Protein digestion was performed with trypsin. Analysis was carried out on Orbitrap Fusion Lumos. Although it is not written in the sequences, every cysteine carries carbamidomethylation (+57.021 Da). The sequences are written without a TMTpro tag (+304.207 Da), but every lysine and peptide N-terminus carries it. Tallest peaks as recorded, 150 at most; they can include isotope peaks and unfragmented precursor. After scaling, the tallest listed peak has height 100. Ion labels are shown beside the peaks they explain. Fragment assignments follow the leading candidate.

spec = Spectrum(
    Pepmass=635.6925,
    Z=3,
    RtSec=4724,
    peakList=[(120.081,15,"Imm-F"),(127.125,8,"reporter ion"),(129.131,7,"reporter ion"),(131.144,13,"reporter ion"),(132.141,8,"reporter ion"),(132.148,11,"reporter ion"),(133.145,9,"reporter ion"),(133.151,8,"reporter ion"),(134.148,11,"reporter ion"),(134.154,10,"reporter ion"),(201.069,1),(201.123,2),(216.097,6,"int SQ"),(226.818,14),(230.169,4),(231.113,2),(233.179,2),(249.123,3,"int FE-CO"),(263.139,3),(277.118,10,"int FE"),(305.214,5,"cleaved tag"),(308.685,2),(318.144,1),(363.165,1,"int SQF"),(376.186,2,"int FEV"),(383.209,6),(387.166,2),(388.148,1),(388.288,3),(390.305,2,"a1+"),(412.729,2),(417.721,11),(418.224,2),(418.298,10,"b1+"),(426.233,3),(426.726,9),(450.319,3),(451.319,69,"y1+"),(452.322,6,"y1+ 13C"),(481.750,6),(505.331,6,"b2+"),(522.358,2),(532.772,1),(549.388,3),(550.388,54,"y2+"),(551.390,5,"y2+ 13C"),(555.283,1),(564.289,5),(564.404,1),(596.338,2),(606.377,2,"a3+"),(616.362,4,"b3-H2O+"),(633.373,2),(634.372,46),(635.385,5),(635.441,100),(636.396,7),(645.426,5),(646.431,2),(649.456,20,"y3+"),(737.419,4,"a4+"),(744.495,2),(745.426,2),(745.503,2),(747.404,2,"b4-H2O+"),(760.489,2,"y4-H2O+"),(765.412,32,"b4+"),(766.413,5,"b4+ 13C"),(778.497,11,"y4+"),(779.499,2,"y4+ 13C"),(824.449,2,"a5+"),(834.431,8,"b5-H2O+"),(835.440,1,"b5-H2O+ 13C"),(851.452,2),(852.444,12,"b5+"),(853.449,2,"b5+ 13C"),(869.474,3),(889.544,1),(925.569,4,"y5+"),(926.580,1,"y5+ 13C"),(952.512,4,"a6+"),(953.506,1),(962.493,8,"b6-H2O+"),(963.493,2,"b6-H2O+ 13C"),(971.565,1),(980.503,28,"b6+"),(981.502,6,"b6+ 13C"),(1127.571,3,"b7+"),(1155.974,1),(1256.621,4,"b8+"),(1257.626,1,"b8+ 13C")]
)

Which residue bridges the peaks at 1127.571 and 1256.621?
The gap amounts to 129.050; the matching residue is glutamate (E) at residue mass 129.043.

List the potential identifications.
LSEMSQFEVVK [near certain, 99%]

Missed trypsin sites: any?
None were missed.

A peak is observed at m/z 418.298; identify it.
The m/z 418.298 peak is b1+, meaning the first residue (L), charge 1+.

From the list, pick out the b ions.
b1, b2, b4, b5, b6, b7 and b8.

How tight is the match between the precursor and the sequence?
With a calculated m/z of 635.6931, the error comes to -0.9 ppm.